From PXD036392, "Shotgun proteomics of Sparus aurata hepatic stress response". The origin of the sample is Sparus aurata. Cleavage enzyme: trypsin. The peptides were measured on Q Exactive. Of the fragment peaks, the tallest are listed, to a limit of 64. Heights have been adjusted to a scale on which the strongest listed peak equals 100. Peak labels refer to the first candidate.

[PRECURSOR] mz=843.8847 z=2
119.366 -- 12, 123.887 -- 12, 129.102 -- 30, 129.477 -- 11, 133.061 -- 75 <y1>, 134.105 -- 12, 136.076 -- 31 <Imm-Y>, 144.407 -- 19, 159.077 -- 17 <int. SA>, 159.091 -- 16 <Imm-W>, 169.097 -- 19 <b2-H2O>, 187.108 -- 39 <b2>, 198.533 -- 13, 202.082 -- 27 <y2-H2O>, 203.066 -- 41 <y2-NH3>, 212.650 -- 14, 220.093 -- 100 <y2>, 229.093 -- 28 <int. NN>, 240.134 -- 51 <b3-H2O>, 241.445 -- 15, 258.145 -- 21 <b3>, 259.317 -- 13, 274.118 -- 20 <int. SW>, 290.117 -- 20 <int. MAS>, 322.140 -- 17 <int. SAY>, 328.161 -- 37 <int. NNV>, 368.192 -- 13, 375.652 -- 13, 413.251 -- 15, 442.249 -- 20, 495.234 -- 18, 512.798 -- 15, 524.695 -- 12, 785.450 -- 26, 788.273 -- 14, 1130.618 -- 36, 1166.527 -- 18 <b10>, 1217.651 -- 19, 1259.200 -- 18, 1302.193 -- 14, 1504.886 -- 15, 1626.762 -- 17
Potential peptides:
#1 VSAYMSWINNVMASN - 90%
PTMs: none
Formula: C73H111N19O23S2
Monoisotopic mass: 1685.7542 Da
Intensity explained: 58%
Bond coverage: 5 of 14
Neutral mass: 1685.755 Da
Residues the ladder does not order: V1-S2, Y4-N10, V11-A13